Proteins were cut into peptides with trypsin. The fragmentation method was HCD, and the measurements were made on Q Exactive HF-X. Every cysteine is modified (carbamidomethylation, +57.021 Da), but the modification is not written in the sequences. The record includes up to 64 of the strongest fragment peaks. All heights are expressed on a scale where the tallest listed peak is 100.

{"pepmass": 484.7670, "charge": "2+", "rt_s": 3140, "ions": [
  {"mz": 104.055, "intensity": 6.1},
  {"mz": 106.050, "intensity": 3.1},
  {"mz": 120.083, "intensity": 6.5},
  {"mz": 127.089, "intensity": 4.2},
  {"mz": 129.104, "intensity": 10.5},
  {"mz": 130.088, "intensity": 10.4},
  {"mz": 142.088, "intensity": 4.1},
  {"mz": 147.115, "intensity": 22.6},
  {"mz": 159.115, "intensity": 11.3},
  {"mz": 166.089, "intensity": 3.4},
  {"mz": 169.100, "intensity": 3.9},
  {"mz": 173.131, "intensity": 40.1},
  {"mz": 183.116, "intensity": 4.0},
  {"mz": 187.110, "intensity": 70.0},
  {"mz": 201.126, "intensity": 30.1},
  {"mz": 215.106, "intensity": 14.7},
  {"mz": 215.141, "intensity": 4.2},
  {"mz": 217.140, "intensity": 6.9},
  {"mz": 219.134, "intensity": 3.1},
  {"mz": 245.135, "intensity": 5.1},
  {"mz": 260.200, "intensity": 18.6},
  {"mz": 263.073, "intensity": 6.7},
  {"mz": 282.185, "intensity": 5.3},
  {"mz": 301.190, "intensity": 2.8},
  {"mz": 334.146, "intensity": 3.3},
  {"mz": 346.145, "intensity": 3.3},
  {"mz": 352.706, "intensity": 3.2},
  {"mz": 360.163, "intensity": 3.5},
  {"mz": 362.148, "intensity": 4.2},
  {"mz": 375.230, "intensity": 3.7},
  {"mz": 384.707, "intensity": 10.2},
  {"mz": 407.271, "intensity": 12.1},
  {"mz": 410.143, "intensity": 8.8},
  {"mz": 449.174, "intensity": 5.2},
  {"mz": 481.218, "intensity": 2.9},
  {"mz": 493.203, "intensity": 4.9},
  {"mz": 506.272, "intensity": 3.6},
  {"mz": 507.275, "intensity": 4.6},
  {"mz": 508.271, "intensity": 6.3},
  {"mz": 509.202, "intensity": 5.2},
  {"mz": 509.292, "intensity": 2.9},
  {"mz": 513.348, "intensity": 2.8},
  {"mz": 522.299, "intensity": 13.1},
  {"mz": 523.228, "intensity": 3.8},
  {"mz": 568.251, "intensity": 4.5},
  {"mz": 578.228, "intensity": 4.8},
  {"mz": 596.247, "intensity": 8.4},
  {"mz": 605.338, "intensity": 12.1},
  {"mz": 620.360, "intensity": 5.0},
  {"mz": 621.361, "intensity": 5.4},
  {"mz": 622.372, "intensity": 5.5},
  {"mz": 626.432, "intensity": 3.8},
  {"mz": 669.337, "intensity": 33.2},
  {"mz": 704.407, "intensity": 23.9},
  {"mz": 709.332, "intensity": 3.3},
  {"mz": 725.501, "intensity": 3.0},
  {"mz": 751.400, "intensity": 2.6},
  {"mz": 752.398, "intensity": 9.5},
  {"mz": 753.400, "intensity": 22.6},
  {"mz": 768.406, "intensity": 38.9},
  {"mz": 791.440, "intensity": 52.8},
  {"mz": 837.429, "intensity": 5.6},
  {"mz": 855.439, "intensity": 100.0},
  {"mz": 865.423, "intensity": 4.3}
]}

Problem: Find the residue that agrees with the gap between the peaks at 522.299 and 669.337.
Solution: A residue mass of 147.035, that of methionine (M) with oxidation, matches the observed gap of 147.038.

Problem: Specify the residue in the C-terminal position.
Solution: Lysine (K)

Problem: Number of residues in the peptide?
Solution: 8 residues in total.

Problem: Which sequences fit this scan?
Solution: ISVM[+15.9949]DFIK
ID confidence: 99%

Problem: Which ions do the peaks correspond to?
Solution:
104.055 M immonium
120.083 F immonium
129.104 y1-H2O
130.088 y1-NH3
147.115 y1
159.115 internal-SV-CO
169.100 internal-SV-H2O
173.131 a2
183.116 b2-H2O
187.110 internal-SV
201.126 b2
260.200 y2
263.073 internal-M[+15.9949]D
282.185 b3-H2O
334.146 internal-SVM[+15.9949]
352.706 y6-CH4SO 2+
384.707 y6 2+
407.271 y3
410.143 internal-M[+15.9949]DF
449.174 internal-SVM[+15.9949]D
522.299 y4
523.228 internal-M[+15.9949]DFI
605.338 y5-CH4SO
669.337 y5
704.407 y6-CH4SO
709.332 b6
768.406 y6
791.440 y7-CH4SO
837.429 y7-H2O
855.439 y7